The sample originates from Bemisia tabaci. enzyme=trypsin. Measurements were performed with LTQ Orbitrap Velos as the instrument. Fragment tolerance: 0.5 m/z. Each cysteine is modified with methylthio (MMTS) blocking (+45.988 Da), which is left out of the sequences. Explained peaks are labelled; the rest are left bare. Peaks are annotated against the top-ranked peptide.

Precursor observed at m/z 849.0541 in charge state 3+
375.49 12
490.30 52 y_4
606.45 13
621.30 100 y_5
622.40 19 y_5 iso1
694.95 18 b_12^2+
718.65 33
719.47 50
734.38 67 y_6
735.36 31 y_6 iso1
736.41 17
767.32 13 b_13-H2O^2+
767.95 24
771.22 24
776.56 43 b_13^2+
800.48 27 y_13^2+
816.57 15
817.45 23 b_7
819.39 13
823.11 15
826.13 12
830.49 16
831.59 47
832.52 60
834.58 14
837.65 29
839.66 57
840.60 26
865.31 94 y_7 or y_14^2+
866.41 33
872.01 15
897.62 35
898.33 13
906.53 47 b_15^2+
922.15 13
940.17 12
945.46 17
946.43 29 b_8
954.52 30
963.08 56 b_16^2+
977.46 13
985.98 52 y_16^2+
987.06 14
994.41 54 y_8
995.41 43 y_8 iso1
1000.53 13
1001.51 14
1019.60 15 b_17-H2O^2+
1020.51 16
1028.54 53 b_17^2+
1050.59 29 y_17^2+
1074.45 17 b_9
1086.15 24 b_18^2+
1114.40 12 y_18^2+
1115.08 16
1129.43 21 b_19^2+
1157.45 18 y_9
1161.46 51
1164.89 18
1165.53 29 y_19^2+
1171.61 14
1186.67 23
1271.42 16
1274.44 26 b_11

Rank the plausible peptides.
SETQEELEKAENYEMLMDSLR, confident, 99%

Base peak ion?
Assignment for m/z 621.30: y_5, i.e. the last 5 residues (MDSLR), charge 1+.

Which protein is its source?
Uncharacterized protein (BEMITA_LOCUS10623, A0A9P0AI44), residues 409 to 429.

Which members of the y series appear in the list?
y4, y5, y6, y8, y9, y13, y16, y17, y18 and y19.